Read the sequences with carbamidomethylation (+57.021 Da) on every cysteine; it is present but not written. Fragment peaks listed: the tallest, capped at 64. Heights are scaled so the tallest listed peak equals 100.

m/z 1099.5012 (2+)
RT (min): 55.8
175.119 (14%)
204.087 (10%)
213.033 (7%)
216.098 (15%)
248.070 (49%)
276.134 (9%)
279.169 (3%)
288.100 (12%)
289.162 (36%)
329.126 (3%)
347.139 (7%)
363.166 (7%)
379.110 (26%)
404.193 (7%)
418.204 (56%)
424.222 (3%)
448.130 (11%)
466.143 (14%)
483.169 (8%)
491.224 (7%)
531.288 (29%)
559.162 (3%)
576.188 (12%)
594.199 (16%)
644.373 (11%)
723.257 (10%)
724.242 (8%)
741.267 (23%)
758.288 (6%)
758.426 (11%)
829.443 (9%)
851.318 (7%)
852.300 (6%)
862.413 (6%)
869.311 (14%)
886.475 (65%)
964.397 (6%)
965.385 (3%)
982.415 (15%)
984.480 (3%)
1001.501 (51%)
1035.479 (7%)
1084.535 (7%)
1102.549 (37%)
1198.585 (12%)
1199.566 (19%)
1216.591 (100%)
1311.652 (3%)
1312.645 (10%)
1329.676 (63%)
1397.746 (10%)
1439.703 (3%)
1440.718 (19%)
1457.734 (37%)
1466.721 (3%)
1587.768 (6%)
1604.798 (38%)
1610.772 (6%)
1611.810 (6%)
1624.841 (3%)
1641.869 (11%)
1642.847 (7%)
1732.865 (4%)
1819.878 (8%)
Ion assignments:
y11: 1216.59
y8: 886.48
y12: 1329.68
y3: 418.20
y9: 1001.50
b2: 248.07
y14: 1604.80
y10: 1102.55
y13: 1457.73
y2: 289.16
y4: 531.29
b3: 379.11
b6: 741.27
y11-NH3: 1199.57
y13-NH3: 1440.72
b5: 594.20
b8: 982.42
SQ internal: 216.10
b4: 466.14
y1: 175.12
b5-H2O: 576.19
y11-H2O: 1198.59
y5: 644.37
b4-H2O: 448.13
b6-H2O: 723.26
y12-NH3: 1312.65
QF internal: 276.13
b6-NH3: 724.24
y16: 1819.88
SQFQ internal: 491.22
y10-H2O: 1084.54
QFQ internal: 404.19
MSQ internal: 347.14
SQF internal: 363.17
b7-H2O: 851.32
b8-H2O: 964.40
y14-NH3: 1587.77
b7-NH3: 852.30
y15: 1732.87
MSQ-H2O internal: 329.13
b8-NH3: 965.39
y9-NH3: 984.48
Proposed peptide: SCMSQFQINTN(+0.98)GANLIENR
Confidence: 0.99
PTMs: deamidation on N11
Intensity explained: 86%
Cleavages seen: 15 of 18
Source protein: Vitellogenin (PSYICH_LOCUS4678, A0A9P0GB72)
Species: Psylliodes chrysocephalus
Neutral mass: 2196.988 Da

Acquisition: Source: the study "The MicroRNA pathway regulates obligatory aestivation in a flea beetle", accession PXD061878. Biological source: Psylliodes chrysocephalus. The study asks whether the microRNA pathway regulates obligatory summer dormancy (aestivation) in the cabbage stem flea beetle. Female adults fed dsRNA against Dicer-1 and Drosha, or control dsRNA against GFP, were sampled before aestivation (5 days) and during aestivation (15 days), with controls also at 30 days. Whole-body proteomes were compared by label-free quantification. Recorded for this sample: material: whole body, adult females (pool of 4). Protein cleavage by trypsin. Instrument used: Q Exactive. Fragmentation used: HCD.